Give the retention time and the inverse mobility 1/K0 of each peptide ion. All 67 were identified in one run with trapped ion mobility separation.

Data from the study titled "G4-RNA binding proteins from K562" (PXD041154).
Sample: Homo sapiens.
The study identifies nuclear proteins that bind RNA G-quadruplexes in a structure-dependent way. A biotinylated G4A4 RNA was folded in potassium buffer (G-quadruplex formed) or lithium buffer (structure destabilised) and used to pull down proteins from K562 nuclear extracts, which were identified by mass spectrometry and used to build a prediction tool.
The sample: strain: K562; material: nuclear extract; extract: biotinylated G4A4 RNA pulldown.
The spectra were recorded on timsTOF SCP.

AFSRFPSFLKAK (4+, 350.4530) RT 23.9 min; 1/K0 = 0.714
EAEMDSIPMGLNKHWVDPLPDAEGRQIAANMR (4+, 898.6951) RT 32.6 min; 1/K0 = 1.128
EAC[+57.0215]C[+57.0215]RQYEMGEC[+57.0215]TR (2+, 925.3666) RT 12.8 min; 1/K0 = 1.050
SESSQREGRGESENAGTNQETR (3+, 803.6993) RT 6.0 min; 1/K0 = 0.888
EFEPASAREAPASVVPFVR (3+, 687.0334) RT 28.2 min; 1/K0 = 0.931
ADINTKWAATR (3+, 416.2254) RT 16.4 min; 1/K0 = 0.736
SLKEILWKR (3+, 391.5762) RT 20.3 min; 1/K0 = 0.733
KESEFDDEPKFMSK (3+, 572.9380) RT 18.4 min; 1/K0 = 0.869
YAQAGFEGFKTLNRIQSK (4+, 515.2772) RT 23.3 min; 1/K0 = 0.806
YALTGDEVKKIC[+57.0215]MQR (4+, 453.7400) RT 20.2 min; 1/K0 = 0.775
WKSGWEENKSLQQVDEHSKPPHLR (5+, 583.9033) RT 18.0 min; 1/K0 = 0.878
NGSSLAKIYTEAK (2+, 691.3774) RT 18.3 min; 1/K0 = 1.023
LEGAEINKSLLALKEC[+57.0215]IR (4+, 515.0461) RT 30.1 min; 1/K0 = 0.834
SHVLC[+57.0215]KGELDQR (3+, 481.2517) RT 10.7 min; 1/K0 = 0.813
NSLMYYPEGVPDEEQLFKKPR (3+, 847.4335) RT 29.8 min; 1/K0 = 0.971
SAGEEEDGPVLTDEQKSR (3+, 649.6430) RT 14.0 min; 1/K0 = 0.844
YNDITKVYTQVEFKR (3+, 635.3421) RT 24.1 min; 1/K0 = 0.902
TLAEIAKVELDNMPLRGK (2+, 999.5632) RT 32.6 min; 1/K0 = 1.226
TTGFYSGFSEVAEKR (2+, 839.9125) RT 24.7 min; 1/K0 = 1.118
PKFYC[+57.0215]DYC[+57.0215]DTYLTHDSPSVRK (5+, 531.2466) RT 20.8 min; 1/K0 = 0.796
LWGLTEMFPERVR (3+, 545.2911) RT 36.6 min; 1/K0 = 0.777
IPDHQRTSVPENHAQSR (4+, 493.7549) RT 7.3 min; 1/K0 = 0.821
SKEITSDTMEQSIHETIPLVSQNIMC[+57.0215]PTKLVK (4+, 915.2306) RT 34.6 min; 1/K0 = 1.114
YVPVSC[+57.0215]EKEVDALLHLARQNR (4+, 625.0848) RT 32.1 min; 1/K0 = 0.856
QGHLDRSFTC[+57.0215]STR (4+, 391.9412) RT 11.5 min; 1/K0 = 0.746
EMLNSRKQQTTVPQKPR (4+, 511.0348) RT 9.2 min; 1/K0 = 0.833
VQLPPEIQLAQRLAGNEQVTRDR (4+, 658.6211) RT 33.4 min; 1/K0 = 0.912
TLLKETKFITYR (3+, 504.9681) RT 20.9 min; 1/K0 = 0.796
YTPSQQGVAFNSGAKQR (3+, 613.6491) RT 14.4 min; 1/K0 = 0.899
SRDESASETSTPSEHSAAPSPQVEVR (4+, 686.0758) RT 13.4 min; 1/K0 = 0.915
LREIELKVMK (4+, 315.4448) RT 18.4 min; 1/K0 = 0.689
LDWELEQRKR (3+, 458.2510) RT 17.8 min; 1/K0 = 0.730
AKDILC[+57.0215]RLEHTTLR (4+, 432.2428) RT 22.1 min; 1/K0 = 0.746
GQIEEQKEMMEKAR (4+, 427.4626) RT 14.0 min; 1/K0 = 0.746
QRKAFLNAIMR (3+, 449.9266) RT 19.4 min; 1/K0 = 0.739
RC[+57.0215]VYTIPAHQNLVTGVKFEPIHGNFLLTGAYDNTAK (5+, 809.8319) RT 31.4 min; 1/K0 = 0.988
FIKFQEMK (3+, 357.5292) RT 20.1 min; 1/K0 = 0.705
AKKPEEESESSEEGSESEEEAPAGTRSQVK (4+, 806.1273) RT 9.8 min; 1/K0 = 0.949
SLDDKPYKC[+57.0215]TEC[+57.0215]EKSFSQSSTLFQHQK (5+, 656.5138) RT 18.9 min; 1/K0 = 0.926
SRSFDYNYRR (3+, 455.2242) RT 13.1 min; 1/K0 = 0.752
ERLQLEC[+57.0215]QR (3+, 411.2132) RT 13.5 min; 1/K0 = 0.714
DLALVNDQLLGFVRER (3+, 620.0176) RT 40.0 min; 1/K0 = 0.888
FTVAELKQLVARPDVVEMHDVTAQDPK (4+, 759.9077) RT 32.7 min; 1/K0 = 1.029
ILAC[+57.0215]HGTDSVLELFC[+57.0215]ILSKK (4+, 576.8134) RT 41.9 min; 1/K0 = 0.874
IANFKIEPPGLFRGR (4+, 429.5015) RT 27.5 min; 1/K0 = 0.743
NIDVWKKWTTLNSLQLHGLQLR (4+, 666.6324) RT 35.9 min; 1/K0 = 0.925
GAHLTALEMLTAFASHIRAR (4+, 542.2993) RT 41.7 min; 1/K0 = 0.830
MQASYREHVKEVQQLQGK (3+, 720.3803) RT 14.8 min; 1/K0 = 0.963
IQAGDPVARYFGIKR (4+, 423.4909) RT 25.3 min; 1/K0 = 0.775
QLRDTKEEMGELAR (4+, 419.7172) RT 15.4 min; 1/K0 = 0.751
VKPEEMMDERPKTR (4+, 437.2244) RT 12.7 min; 1/K0 = 0.735
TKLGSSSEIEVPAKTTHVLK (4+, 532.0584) RT 16.1 min; 1/K0 = 0.823
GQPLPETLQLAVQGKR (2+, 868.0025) RT 27.3 min; 1/K0 = 1.132
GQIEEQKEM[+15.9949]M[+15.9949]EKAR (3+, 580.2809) RT 6.7 min; 1/K0 = 0.819
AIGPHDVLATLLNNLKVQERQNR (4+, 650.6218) RT 39.9 min; 1/K0 = 0.894
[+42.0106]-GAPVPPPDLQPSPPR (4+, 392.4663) RT 22.6 min; 1/K0 = 0.726
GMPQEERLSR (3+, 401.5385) RT 12.4 min; 1/K0 = 0.691
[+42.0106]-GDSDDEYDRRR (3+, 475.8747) RT 9.5 min; 1/K0 = 0.716
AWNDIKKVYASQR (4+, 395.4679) RT 18.3 min; 1/K0 = 0.750
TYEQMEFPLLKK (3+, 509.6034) RT 29.5 min; 1/K0 = 0.781
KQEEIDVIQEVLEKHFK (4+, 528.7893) RT 34.1 min; 1/K0 = 0.757
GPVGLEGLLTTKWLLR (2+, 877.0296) RT 42.4 min; 1/K0 = 1.146
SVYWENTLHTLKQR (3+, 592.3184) RT 23.6 min; 1/K0 = 0.912
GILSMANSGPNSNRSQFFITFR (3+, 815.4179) RT 35.3 min; 1/K0 = 0.919
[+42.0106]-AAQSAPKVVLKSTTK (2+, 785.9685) RT 15.6 min; 1/K0 = 1.078
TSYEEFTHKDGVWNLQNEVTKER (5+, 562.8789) RT 25.4 min; 1/K0 = 0.849
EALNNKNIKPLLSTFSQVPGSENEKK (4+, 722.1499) RT 25.8 min; 1/K0 = 0.977